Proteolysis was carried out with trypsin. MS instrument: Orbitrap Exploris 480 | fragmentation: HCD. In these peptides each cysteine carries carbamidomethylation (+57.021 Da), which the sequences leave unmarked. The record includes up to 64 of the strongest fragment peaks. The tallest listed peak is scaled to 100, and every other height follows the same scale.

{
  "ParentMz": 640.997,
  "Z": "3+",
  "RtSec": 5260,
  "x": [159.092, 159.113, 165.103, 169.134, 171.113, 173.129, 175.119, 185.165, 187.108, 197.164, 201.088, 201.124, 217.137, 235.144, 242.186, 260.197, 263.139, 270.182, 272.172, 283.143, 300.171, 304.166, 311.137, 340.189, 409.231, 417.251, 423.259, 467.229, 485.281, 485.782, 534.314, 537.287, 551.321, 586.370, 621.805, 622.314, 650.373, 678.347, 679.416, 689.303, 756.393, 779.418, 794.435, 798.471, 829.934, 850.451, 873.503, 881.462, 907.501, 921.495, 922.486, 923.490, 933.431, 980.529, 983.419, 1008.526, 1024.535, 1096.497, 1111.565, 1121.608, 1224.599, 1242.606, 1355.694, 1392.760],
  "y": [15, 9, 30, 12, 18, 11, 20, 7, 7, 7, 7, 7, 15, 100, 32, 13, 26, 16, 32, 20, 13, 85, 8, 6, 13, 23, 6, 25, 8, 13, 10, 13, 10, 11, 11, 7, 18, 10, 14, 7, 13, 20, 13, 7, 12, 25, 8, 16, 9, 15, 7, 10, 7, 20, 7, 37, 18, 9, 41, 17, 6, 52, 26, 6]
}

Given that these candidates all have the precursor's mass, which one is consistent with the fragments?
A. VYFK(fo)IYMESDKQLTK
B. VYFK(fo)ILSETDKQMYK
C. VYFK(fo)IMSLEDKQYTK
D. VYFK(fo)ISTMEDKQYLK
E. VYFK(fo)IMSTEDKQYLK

E. b and y ion matches: 8 for A, 10 for B, 10 for C, 14 for D and 16 for E.

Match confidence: 90%
Annotation: {"235.144": "a2+", "242.186": "y2-H2O+", "260.197": "y2+", "263.139": "b2+", "340.189": "b5++", "417.251": "internal-FK(fo)I", "423.259": "y3+", "467.229": "internal-YFK(fo)", "551.321": "y4+", "621.805": "y10++", "678.347": "y11++", "679.416": "y5+", "756.393": "y12++", "794.435": "y6+", "829.934": "y13++", "923.490": "y7+", "1024.535": "y8+", "1111.565": "y9+", "1224.599": "y10-H2O+", "1242.606": "y10+", "1355.694": "y11+"}